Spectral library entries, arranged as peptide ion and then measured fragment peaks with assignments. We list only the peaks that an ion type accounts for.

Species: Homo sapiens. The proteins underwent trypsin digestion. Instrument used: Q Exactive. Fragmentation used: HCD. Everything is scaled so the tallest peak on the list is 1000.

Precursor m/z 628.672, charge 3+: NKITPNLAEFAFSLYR
[685.364,1000] [y5]
[756.404,976] [y6]
[668.370,905] [b6]
[538.298,632] [y4]
[903.469,579] [y7]
[1032.508,550] [y8]
[136.074,526] [imm(Y)]
[1103.552,232] [y9]
[175.118,215] [y1]
[981.539,203] [b9]
[391.233,140] [b7²⁺]
[451.261,132] [y3]
[325.184,130] [PNL internal]
[457.274,129] [b4]
[334.690,125] [b6²⁺]
[226.118,119] [b2-NH3]
[338.181,105] [y2]
Posterior probability: 0.99

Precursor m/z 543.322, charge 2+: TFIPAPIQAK
[221.127,1000] [a2]
[249.122,814] [b2]
[724.431,593] [y7]
[556.343,492] [y5]
[86.097,409] [imm(L/I)]
[362.719,164] [y7²⁺]
[169.096,134] [PA internal]
[339.201,127] [PIQ internal]
[120.080,118] [imm(F)]
[141.102,116] [PA-CO internal]
[346.207,90] [y3]
[129.102,89] [y1-H2O]
[627.379,78] [y6]
[410.237,72] [APIQ internal]
[101.071,69] [imm(Q)]
[507.291,60] [PAPIQ internal]
[183.148,58] [IP-CO internal]
[837.516,57] [y8]
[578.329,57] [PAPIQA internal]
[84.081,49] [imm(K-NH3)]
[328.197,46] [y3-H2O]
[278.675,46] [y5²⁺]
[211.143,44] [IP internal]
[379.233,42] [IPAP internal]
[147.112,41] [y1]
[266.149,32] [PAP internal]
[84.045,30] [imm(Q-NH3)]
[130.086,25] [y1-NH3]
[201.123,25] [y2-NH3]
[362.207,21] [b3]
[218.149,18] [y2]
[539.319,18] [y5-NH3]
Posterior probability: 0.99

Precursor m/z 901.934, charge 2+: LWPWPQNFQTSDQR
[1220.563,1000] [y10]
[303.177,354] [y2]
[610.784,336] [y10²⁺]
[256.144,322] [WP-CO internal]
[284.139,316] [WP internal]
[1503.696,224] [y12]
[995.448,170] [y8]
[300.170,159] [b2]
[226.118,154] [PQ internal]
[272.175,100] [a2]
[1406.636,91] [y11]
[752.352,84] [y12²⁺]
[606.285,83] [y5]
[602.274,74] [y10-NH3²⁺]
[881.411,73] [y7]
[734.347,36] [y6]
[340.161,36] [PQN internal]
[159.091,35] [imm(W)]
[1123.501,33] [y9]
[703.831,30] [y11²⁺]
[175.118,22] [y1]
[198.123,19] [PQ-CO internal]
Posterior probability: 0.99

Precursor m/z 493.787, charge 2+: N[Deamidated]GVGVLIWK
[72.081,1000] [imm(V)]
[333.189,460] [y2]
[715.445,427] [y6]
[270.179,237] [GVL internal]
[86.096,211] [imm(L/I)]
[129.101,190] [y1-H2O]
[559.356,162] [y4]
[147.112,150] [y1]
[173.055,144] [b2]
[159.091,114] [imm(W)]
[244.127,104] [a3]
[446.272,103] [y3]
[383.262,89] [GVLI internal]
[145.060,86] [a2]
[157.096,75] [GV internal]
[130.085,73] [y1-NH3]
[84.081,57] [imm(K-NH3)]
[658.428,46] [y5]
[329.144,46] [b4]
[316.163,44] [y2-NH3]
[315.179,42] [y2-H2O]
[400.217,42] [a5]
[272.122,38] [b3]
[814.515,37] [y7]
[272.173,34] [IW-CO internal]
[301.149,34] [a4]
[300.170,33] [IW internal]
[428.210,27] [b5]
[311.133,27] [b4-H2O]
Posterior probability: 0.98